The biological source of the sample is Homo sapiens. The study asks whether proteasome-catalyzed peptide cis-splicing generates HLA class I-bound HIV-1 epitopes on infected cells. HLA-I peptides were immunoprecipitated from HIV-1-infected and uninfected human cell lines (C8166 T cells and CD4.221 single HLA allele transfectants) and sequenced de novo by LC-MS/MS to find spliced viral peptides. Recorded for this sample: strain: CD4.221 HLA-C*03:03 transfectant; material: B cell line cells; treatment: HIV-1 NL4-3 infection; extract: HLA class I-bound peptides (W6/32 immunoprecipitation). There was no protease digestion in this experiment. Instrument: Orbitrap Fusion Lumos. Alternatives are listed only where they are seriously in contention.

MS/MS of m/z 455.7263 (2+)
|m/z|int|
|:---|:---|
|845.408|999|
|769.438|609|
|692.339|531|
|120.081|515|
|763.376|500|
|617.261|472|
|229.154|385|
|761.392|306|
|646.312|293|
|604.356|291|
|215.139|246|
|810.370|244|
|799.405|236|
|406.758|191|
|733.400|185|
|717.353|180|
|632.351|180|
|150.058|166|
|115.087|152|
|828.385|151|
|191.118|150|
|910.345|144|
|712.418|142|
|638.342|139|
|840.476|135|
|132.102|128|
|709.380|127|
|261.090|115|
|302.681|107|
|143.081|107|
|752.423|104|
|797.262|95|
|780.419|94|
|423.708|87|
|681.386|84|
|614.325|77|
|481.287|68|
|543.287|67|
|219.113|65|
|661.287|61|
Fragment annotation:
150.058,y1
692.339,y6
763.376,y7
219.113,b2
632.351,b6
761.392,b7
261.090,y2-H2O
191.118,a2
604.356,a6
733.400,a7
120.081,imm. F
Candidate: FASRGIEM - 95%
Modifications: none
Theoretical neutral mass: 909.4378 Da
Intensity explained: 34%
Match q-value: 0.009
From protein: Dihydrolipoyl dehydrogenase, mitochondrial (DLD, P09622)
Location: 106-113
Taxon: Homo sapiens
Measured neutral mass: 909.438 Da
Order taken from the database: S3-I6